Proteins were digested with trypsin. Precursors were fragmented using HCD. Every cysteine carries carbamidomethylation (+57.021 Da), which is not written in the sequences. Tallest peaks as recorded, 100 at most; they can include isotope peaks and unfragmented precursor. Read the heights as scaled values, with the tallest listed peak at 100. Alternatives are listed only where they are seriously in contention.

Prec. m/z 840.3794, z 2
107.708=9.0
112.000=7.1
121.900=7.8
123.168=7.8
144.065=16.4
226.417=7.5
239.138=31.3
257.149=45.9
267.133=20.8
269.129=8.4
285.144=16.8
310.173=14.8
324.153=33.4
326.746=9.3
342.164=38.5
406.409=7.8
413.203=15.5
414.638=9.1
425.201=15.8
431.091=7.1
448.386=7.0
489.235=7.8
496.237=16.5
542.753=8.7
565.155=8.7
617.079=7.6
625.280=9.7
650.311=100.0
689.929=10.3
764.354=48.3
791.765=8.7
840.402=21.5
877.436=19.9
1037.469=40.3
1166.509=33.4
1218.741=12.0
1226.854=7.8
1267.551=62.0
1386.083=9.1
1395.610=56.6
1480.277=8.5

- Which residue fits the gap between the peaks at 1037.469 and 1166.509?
  Delta = 129.040; match: glutamate (E) (residue mass 129.043).

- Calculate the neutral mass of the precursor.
  1678.744 Da, i.e. (m/z − 1.00728) × 2.

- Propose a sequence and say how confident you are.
    (+42.01)-ELGATECINPQDYK (confident)

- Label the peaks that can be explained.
  y2	310.173
y3	425.201
y5	650.311
y6	764.354
y7	877.436
y8	1037.469
y9	1166.509
y10	1267.551
y12	1395.610
b2	285.144
b3	342.164
b4	413.203
b2-H2O	267.133
b3-H2O	324.153
b5-H2O	496.237
b6-H2O	625.280
a1	144.065
a2	257.149